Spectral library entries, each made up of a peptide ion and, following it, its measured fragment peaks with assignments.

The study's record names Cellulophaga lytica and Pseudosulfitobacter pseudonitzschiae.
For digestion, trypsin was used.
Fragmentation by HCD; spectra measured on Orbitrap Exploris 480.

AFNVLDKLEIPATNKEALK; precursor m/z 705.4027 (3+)
101.07	38
102.06	77 imm(E)
107.95	34
120.08	254 imm(F)
129.10	291 y1-H2O
130.09	76 y1-NH3
136.08	122
141.10	45 int PA-CO
147.06	42
147.11	162 y1
169.10	60 int PA
186.12	60 int NV-CO
191.12	291 a2
214.12	42 int NV
219.11	133 b2
226.12	40
233.17	103
243.14	33 int LE
244.13	57 int DK
260.20	40 y2
261.16	112
262.12	45 int FN
301.11	40
331.23	36 y3
333.16	200 b3
402.23	33 y7++
404.23	76 a4
432.22	114 b4
437.26	38
438.73	47
460.28	39 y4
477.27	92 y9-H2O++
486.28	917 y9++
503.28	55
506.24	47
512.28	34 int PATNK
515.78	32 b9++
520.27	77
542.82	67 y10++
545.31	47 b5
577.78	33
583.82	56
599.34	95
605.30	128
631.37	47
640.80	33
641.32	62
660.34	42 b6
684.41	33 y6-H2O
696.35	48
699.36	38
702.41	135 y6
712.42	95
713.41	33
718.39	298
727.93	62 y13++
784.32	44
785.46	67
785.95	67
788.44	71 b7
803.46	189 y7
812.46	87
825.45	183
831.47	127
841.99	140 y15++
842.49	162 y15++ 13C
863.43	33
874.50	168 y8
876.46	115
883.50	39 b8-H2O
884.47	61
891.53	69 y16++
901.52	129 b8
925.54	62
927.46	52
940.52	34
947.41	47
948.55	162 y17++
953.54	58 y9-H2O
954.53	40 y9-NH3
955.51	34
956.49	50
960.51	55
971.55	1000 y9
1002.54	32
1012.52	69
1030.56	521 b9
1039.53	41
1075.54	172
1084.63	65 y10
1143.64	196 b10
1149.51	56
1154.54	52
1155.57	39
1166.63	55
1213.69	64 y11
1214.67	37
1238.60	53
1283.60	55
1326.78	47 y12
Probability: 0.99

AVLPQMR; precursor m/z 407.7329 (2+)
102.06	49
104.05	20 imm(M)
110.07	17
120.08	25
129.07	119
129.10	85
130.09	26
136.08	15
143.12	358 a2
143.13	12
147.08	29
147.11	76
157.10	51
171.11	328 b2
175.12	111 y1
183.15	39 int LP-CO
185.09	46
185.16	14 int VL-CO
195.08	23
197.13	29
199.11	13
211.14	19 int LP
212.10	42
213.16	12 int VL
223.07	23
226.12	27 int PQ
233.16	15
239.18	20
240.10	158
240.13	12
241.08	17
242.19	10
257.63	10 y4-NH3++
258.11	49
260.11	13 int QM
260.20	34
266.14	272 y4++
270.18	11
271.18	32
279.19	18
284.20	17 b3
288.20	114
294.18	19
306.16	30 y2
308.16	25
315.68	84
322.68	50 y5++
325.19	14
334.22	25
336.16	23
350.67	13
351.21	58
353.18	29
371.21	12
381.23	50
387.27	48
391.24	28
400.26	11
410.20	33
415.18	11
427.27	12
432.26	35
434.22	82 y3
444.29	429
452.30	15
462.27	17
464.25	10
480.29	25
482.29	12
497.22	14
514.25	54 y4-NH3
519.30	21
531.27	1000 y4
533.31	51
557.38	356
588.28	10
595.32	47
603.39	23
604.36	21
607.33	11
626.35	12
627.33	21 y5-NH3
630.36	150
644.36	420 y5
668.41	40
701.39	25
716.47	14
717.39	61
718.38	12
722.37	15
743.42	16 y6
Probability: 0.90

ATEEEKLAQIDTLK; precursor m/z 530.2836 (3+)
100.08	452
101.07	107 imm(Q)
102.05	212 imm(E)
110.06	122
127.09	249
129.10	634 y1-H2O
129.11	41
130.09	168 y1-NH3
145.10	888 a2
145.11	39
147.11	386 y1
155.08	256 b2-H2O
173.09	542 b2
183.11	79
187.14	47
200.14	579
203.10	205 int TE-CO
213.09	137 int TE-H2O
228.13	269
231.10	252 int TE
240.13	185 int EK-H2O
241.08	160 int EE-H2O
244.17	47
258.15	114 int EK
259.09	124 int EE
260.20	138 y2
284.12	146 b3-H2O
330.17	56 int IDT
341.22	92
350.21	41 y6-H2O++
360.14	52 int TEE
361.24	312 y3
370.13	52 int EEE-H2O
388.14	56 int EEE
416.74	115
424.25	49
464.26	40
473.28	72
476.27	318 y4
478.27	170
482.26	77
498.22	58
500.27	67 int EEKL
500.60	39
504.27	47
506.81	47
512.78	53
515.32	225 y9++
521.79	107
524.28	91 prec-H2O+++
524.96	48
553.30	52
570.31	43
570.84	167 y10-H2O++
571.33	150 y10-NH3++
579.84	256 y10++
589.36	443 y5
593.29	42
601.32	65
611.30	200
618.33	113
626.84	65
629.31	105
635.36	464 y11-H2O++
642.35	58
644.36	354 y11++
682.35	88
690.87	102
699.39	51
699.88	595 y12-H2O++
700.87	125
704.37	49
708.88	1000 y12++
712.35	43
717.41	389 y6
719.38	628
730.36	41
750.40	58 y13-H2O++
750.90	67 y13-H2O++ 13C
759.41	402 y13++
764.40	101
770.44	41 y7-H2O
788.45	902 y7
793.38	49
801.41	70 b7
810.40	63
815.46	44
832.47	864
842.46	48
883.53	41 y8-H2O
884.51	39 y8-NH3
901.53	715 y8
945.55	42
955.54	59
1029.62	146 y9
1030.64	55
1038.50	42
1056.53	44
1157.56	52
1158.66	88 y10
Probability: 0.90